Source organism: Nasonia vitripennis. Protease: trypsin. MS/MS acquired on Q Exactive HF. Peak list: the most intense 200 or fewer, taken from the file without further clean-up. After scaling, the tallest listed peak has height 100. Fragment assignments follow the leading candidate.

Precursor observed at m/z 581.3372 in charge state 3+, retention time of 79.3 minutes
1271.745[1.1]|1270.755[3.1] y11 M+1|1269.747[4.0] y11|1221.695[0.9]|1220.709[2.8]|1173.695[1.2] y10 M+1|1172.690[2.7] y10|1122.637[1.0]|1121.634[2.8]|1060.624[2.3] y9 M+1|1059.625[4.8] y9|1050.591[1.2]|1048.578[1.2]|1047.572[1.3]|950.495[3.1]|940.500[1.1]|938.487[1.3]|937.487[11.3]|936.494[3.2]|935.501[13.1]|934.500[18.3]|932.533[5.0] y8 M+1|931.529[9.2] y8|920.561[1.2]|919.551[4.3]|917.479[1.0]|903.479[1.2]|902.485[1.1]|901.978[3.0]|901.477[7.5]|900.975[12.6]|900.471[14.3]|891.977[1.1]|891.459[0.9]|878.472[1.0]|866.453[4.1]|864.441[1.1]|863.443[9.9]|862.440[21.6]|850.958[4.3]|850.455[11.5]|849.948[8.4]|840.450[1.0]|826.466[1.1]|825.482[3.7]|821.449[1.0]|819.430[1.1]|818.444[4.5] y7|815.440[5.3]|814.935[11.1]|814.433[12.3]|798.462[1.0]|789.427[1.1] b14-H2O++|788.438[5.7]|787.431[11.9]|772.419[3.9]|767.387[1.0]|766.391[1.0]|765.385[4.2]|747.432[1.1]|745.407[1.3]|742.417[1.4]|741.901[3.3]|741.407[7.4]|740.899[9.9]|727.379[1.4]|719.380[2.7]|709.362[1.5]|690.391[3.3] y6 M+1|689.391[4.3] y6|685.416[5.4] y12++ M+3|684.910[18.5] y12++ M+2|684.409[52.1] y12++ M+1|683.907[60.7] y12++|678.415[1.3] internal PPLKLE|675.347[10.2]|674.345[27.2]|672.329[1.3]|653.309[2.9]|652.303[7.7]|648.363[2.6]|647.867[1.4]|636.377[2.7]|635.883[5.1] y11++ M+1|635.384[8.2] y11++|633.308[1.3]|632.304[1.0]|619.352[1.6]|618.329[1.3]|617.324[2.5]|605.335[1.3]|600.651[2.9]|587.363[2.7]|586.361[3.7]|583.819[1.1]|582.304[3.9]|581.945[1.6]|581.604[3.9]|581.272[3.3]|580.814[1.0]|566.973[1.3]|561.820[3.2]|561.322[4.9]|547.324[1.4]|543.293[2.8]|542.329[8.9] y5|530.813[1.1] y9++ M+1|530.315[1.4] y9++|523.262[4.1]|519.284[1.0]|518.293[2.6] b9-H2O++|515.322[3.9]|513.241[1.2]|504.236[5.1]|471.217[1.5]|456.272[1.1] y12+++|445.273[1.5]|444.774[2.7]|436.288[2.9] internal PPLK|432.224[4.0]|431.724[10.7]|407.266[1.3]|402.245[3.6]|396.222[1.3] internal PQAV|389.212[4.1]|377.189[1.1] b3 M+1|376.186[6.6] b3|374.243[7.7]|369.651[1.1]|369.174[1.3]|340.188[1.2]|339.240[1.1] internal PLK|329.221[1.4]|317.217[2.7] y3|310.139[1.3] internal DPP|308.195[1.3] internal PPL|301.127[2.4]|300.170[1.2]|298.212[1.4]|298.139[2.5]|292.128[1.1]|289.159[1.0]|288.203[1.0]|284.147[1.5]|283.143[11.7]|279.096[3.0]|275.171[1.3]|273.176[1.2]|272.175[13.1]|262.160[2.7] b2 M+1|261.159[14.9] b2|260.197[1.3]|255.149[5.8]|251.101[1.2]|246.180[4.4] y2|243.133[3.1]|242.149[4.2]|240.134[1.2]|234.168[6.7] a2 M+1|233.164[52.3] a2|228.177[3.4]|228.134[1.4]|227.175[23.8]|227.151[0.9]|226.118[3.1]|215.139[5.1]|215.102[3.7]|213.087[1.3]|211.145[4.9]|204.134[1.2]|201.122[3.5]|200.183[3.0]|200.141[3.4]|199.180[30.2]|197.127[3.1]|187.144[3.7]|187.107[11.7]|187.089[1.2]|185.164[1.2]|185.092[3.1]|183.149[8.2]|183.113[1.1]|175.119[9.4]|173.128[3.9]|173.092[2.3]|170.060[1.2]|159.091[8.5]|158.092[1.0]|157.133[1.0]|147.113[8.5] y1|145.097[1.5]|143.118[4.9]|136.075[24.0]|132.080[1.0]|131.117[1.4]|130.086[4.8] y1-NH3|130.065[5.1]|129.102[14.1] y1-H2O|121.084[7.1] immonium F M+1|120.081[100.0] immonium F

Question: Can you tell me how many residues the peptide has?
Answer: The peptide has 15 residues.

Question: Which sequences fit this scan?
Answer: FLDPPLKLEFPQAVK
P(correct): 0.99